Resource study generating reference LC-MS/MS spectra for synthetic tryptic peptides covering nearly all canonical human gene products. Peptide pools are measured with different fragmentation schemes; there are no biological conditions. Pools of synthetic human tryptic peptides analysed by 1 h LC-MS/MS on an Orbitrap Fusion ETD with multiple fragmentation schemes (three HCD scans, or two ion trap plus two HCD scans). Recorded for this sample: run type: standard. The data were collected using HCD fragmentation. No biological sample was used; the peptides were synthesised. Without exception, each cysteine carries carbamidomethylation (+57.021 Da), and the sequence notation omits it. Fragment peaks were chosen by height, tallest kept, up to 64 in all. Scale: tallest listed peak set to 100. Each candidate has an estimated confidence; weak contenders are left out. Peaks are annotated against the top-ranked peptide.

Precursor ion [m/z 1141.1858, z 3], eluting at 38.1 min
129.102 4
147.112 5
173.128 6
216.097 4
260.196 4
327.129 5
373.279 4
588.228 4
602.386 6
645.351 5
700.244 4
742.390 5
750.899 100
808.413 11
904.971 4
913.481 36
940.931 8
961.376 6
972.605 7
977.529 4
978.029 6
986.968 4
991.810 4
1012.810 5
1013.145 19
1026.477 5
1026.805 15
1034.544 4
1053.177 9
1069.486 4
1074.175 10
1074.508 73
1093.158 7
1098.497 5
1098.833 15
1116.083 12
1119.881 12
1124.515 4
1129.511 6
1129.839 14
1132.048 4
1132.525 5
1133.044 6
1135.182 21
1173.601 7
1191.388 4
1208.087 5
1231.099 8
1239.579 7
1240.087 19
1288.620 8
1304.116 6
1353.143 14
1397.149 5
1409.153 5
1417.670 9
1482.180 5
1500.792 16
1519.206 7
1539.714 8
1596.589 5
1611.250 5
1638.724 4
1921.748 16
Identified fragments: 129.102 y1-H2O, 147.112 y1, 216.097 b3, 260.196 y2, 327.129 b4-H2O, 373.279 y3, 588.228 b6, 602.386 y5, 645.351 y11(2+), 700.244 b7-NH3, 742.390 y13-NH3(2+), 750.899 y13(2+), 808.413 y14(2+), 904.971 y16-NH3(2+), 913.481 y16(2+), 961.376 b17(2+), 972.605 y8, 977.529 y17(2+), 978.029 y17(2+) iso1, 1034.544 y18(2+), 1069.486 y27(3+), 1098.497 y28(3+), 1098.833 y28(3+) iso1, 1116.083 y19(2+), 1135.182 p-H2O(3+), 1173.601 y20(2+), 1191.388 b11, 1231.099 y21(2+), 1288.620 y22(2+), 1353.143 y23(2+), 1409.153 y24-NH3(2+), 1417.670 y24(2+), 1482.180 y25(2+), 1500.792 y13, 1596.589 b14, 1638.724 y28-NH3(2+), 1921.748 b17
Proposed sequence: GASENEEEDDDYNKPLDPNSDDEKITQLLK (confidence 99%)
PTMs: none; Formula: C142H221N37O61; Calculated mass: 3420.5329 Da; Error: +0.8 ppm; Explained intensity: 58%; Bond coverage: 20 of 29; Measured neutral mass: 3420.536 Da